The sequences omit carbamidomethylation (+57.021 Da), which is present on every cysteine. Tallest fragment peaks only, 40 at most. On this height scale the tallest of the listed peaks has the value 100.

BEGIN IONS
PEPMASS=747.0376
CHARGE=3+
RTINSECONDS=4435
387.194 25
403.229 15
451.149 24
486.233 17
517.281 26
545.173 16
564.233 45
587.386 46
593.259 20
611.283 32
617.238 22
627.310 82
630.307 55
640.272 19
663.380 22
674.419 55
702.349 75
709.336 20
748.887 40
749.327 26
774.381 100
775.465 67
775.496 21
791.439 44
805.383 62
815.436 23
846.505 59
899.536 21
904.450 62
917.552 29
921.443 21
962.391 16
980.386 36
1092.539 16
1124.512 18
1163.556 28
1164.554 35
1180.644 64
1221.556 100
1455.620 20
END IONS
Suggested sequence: SSM(+15.99)EITEEGAEAAAATSLVISR - fairly confident, 90%
PTMs: oxidation on M3; Elemental formula: C91H155N25O38S; Precursor mass error: +10.0 ppm; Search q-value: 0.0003; Precursor neutral mass: 2238.091 Da; Order taken from the database: S1-E4, T6-G9, A10-A14, L18-R22
Assigned peaks:
451.149  b4
564.233  b5
587.386  y5
674.419  y6
775.465  y7
846.505  y8
899.536  y9-18
980.386  b9
Likely co-fragmented peptide: DTINQFFSTYTR (2+, m/z 746.86): y5 627.310, y6 774.381, y7 921.443, y9 1163.556

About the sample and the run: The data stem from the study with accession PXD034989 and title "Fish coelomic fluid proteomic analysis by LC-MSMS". Peptides were generated by digestion with trypsin. Measurements were performed with timsTOF Pro as the instrument.